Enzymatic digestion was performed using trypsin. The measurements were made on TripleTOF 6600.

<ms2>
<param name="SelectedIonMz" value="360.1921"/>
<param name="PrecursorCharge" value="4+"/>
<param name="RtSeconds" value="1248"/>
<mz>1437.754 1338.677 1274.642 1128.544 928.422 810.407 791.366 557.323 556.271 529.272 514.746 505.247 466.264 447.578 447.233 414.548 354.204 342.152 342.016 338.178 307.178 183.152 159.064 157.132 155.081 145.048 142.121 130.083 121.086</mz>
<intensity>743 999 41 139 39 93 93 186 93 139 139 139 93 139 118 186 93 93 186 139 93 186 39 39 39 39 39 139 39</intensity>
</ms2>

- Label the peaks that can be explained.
  * 1338.677 = y12
* 1437.754 = parent
* 414.548 = y11(3+)
* 505.247 = y9-18(2+)
* 529.272 = y5
* 1128.544 = y10
* 791.366 = y7
* 928.422 = y8

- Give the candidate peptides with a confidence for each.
  VPITVHFDHGTSK (prob. 0.99)

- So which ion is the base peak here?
  That peak, m/z 1338.677, is y12: the last 12 residues (PITVHFDHGTSK), charge 1+.

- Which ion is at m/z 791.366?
  The identity of the m/z 791.366 peak is y7: the last 7 residues (FDHGTSK), charge 1+.

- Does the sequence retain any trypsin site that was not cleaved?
  None.

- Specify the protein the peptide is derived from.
  Uncharacterized protein LOC101509479 (LOC101509479, A0A1S2Z0D4), residues 1170 to 1182.